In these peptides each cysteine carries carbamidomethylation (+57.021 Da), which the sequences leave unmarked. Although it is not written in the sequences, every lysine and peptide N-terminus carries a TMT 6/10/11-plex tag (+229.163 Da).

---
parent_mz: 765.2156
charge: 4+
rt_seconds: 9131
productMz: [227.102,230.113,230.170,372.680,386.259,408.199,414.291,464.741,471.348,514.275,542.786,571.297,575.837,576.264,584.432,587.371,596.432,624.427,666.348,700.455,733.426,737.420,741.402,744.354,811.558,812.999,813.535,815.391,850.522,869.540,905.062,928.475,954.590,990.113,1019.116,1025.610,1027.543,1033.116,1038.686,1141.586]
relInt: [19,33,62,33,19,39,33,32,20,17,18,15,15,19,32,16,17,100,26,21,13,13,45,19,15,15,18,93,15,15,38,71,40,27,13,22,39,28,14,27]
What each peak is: 1025.61 = y(9), 813.00 = y(12)^2+, 869.54 = y(13)^2+, 905.06 = y(14)^2+, 990.11 = y(16)^2+, 414.29 = b(2), 624.43 = b(4), 850.52 = b(6), 596.43 = a(4), 666.35 = int. PIPETQ, 230.17 = whole tag
Candidates:
* LAPIPETQAVAIKEIAIQTNLLPR: 90%
Precursor error: -1.1 ppm; Cleavages seen: 8 of 23; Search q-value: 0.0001; Protein: Podocalyxin (PODXL, A0ABI7WQR9)

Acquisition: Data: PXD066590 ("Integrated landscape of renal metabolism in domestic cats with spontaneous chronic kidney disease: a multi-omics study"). Sampled organism(s): Felis catus. Sample details: material: kidney medulla. The proteins had been digested by trypsin. The instrument in this experiment was Orbitrap Fusion Lumos.